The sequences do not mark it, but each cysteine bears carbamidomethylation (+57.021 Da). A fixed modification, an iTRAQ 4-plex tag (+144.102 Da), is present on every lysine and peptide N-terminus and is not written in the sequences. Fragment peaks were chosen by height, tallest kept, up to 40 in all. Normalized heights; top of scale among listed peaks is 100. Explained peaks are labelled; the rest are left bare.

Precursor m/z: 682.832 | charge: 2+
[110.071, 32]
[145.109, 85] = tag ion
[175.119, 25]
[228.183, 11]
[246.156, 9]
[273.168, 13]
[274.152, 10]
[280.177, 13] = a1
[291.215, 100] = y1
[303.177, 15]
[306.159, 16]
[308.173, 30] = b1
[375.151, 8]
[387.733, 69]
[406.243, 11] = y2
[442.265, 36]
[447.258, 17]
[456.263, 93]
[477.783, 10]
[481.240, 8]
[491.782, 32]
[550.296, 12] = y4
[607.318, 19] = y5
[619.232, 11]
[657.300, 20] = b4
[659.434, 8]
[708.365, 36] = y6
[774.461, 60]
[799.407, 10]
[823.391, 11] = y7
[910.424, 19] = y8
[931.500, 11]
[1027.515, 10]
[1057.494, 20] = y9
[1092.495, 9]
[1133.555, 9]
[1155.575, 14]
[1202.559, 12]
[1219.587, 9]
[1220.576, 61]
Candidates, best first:
* YFSDTGGSDK (firm, 99%)
Calculated mass: 1363.6499 Da

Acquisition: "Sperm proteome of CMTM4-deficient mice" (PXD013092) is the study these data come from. Taxon: Mus musculus. The sample: material: sperm; itraq mix: Cmtm4 knockout and wild type. The proteins had been digested by trypsin. Data acquired on Q Exactive.